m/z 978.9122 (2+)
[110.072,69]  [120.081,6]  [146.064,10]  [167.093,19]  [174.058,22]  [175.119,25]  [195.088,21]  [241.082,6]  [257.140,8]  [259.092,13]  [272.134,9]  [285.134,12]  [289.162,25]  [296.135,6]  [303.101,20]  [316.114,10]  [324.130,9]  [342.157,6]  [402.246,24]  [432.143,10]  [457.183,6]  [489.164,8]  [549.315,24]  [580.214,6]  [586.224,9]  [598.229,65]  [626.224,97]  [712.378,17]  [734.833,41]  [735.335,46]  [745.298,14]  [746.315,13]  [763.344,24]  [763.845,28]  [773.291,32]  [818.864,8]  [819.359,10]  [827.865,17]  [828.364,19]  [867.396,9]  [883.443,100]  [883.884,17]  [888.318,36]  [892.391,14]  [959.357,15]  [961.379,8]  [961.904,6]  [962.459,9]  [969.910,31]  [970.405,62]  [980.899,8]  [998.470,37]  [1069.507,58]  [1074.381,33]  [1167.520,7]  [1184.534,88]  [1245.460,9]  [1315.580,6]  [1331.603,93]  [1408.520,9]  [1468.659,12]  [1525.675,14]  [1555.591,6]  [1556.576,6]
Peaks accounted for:
175.119,y(1)+ +R
289.162,y(2)+ +N
402.246,y(3)+ +L
549.315,y(4)+ +F
712.378,y(5)+ +Y
883.443,y(7)+ +GN
998.470,y(8)+ +D
1069.507,y(9)+ +A
1184.534,y(10)+ +D
1331.603,y(11)+ +F
1468.659,y(12)+ +H
734.833,y(12)++
1525.675,y(13)+ +G
763.344,y(13)++
827.865,y(14)++ +E
892.391,y(15)++ +E
174.058,b(1)+ +(ac)-M
303.101,b(2)+ +E
432.143,b(3)+ +E
489.164,b(4)+ +G
626.224,b(5)+ +H
773.291,b(6)+ +F
888.318,b(7)+ +D
959.357,b(8)+ +A
1074.381,b(9)+ +D
1408.520,b(12)+ +GNY
1555.591,b(13)+ +F
272.134,y(2)-NH3+
818.864,y(14)-H2O++
819.359,y(14)-NH3++
146.064,a(1)+
598.229,a(5)+
745.298,a(6)+
969.910,precursor-H2O++
970.405,precursor-NH3++
167.093,int. GH-CO
195.088,int. GH
241.082,int. EE-H2O
257.140,int. HF-CO
259.092,int. EE
285.134,int. HF
316.114,int. EEG
324.130,int. EGH
342.157,int. GHF
457.183,int. GHFD
110.072,imm. H
120.081,imm. F
735.335,y(12)++ isotope
763.845,y(13)++ isotope
828.364,y(14)++ isotope
Ranked matches:
1. (ac)-MEEGHFDADGNYFLNR - confident
Modifications: acetylation on the N-terminus | From protein: CD2 antigen cytoplasmic tail-binding protein 2 (CD2BP2, O95400) | Location: 96-111 | Organism: Homo sapiens | Neutral mass: 1955.810 Da | Order taken from the database: G10-N11

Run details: Sample from Homo sapiens. Peptides were fragmented with HCD.